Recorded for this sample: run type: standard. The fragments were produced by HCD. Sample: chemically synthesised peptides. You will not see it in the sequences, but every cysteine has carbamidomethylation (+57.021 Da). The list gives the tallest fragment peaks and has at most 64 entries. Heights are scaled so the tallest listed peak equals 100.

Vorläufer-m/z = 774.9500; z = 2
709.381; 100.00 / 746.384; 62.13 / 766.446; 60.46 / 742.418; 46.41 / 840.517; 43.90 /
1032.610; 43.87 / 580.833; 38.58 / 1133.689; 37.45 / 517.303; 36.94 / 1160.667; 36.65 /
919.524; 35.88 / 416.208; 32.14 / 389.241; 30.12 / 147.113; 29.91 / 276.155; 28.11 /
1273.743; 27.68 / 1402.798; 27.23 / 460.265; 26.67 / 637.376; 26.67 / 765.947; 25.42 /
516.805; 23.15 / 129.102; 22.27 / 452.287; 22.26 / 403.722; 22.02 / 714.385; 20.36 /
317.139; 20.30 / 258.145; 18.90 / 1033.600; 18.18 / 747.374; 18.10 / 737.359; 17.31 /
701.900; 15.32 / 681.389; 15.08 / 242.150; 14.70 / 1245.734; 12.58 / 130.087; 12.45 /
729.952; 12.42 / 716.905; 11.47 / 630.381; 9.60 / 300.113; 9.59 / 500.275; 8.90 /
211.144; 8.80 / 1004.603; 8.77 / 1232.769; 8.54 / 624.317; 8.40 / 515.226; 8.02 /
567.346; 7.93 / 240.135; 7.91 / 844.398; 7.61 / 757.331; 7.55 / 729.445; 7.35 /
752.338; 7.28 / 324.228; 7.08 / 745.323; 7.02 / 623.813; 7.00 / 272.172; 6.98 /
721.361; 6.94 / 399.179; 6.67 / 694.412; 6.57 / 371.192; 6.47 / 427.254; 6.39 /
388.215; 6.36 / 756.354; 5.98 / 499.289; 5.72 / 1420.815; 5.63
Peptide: CRVPPVPLLQLEK - 0.99
PTMs: only the fixed ones
Monoisotopic mass: 1547.8858 Da
Intensity explained: 75%
Bonds covered: 9 of 12
Measured neutral mass: 1547.885 Da
Stretches of unproven order: C1-R2, P4-V6
Matched peaks: 147.113 is y1+ | 276.155 is y2+ | 389.241 is y3+ | 517.303 is y4+ | 630.381 is y5+ | 840.517 is y7+ | 1133.689 is y10+ | 567.346 is y10++ | 1232.769 is y11+ | 317.139 is b2+ | 416.208 is b3+ | 709.381 is b6+ | 403.722 is b7++ | 919.524 is b8+ | 460.265 is b8++ | 1032.610 is b9+ | 516.805 is b9++ | 1160.667 is b10+ | 580.833 is b10++ | 1273.743 is b11+ | 637.376 is b11++ | 1402.798 is b12+ | 701.900 is b12++ | 129.102 is y1-H2O+ | 130.087 is y1-NH3+ | 258.145 is y2-H2O+ | 499.289 is y4-H2O+ | 500.275 is y4-NH3+ | 300.113 is b2-NH3+ | 399.179 is b3-NH3+ | 388.215 is a3+ | 681.389 is a6+ | 1004.603 is a9+ | 765.947 is p-H2O++ | 766.446 is p-NH3++ | 211.144 is internal-PL | 242.150 is internal-LQ | 324.228 is internal-PLL | 371.192 is internal-QLE | 452.287 is internal-PLLQ | 694.412 is internal-PLLQLE